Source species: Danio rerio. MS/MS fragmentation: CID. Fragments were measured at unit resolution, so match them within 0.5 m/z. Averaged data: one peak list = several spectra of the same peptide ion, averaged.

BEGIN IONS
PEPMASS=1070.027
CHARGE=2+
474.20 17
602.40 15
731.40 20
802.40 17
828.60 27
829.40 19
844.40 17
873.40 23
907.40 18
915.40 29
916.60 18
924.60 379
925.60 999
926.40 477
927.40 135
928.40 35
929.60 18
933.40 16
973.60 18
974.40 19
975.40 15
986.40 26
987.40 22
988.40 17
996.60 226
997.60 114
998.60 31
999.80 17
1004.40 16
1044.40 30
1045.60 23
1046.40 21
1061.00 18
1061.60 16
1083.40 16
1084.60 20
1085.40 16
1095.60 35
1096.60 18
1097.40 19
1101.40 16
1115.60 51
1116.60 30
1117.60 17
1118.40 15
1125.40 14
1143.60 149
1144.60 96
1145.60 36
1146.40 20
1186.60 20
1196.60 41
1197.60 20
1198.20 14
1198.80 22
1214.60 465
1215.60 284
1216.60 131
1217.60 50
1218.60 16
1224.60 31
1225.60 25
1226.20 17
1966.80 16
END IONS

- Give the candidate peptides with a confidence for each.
  APLMMEEIEVAPPQEGEIR (secure, 99%)

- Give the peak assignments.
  {"731.40": "y(6)", "828.60": "y(7)", "915.40": "b(8)", "916.60": "b(8) M+1", "925.60": "y(8)", "926.40": "y(8) M+1", "986.40": "y(17)^2+", "996.60": "y(9)", "997.60": "y(9) M+1", "1044.40": "b(9)", "1045.60": "b(9) M+1", "1095.60": "y(10)", "1096.60": "y(10) M+1", "1115.60": "a(10)", "1143.60": "b(10)", "1144.60": "b(10) M+1", "1186.60": "a(11)", "1196.60": "b(11)-H2O", "1197.60": "b(11)-H2O M+1", "1214.60": "b(11)", "1215.60": "b(11) M+1", "1224.60": "y(11)", "1225.60": "y(11) M+1"}

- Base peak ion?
  The ion y(8) accounts for m/z 925.60: the last 8 residues (PPQEGEIR), charge 1+.

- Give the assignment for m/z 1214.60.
  m/z 1214.60 is b(11): the first 11 residues (APLMMEEIEVA), charge 1+.

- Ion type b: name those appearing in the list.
  b8, b9, b10 and b11.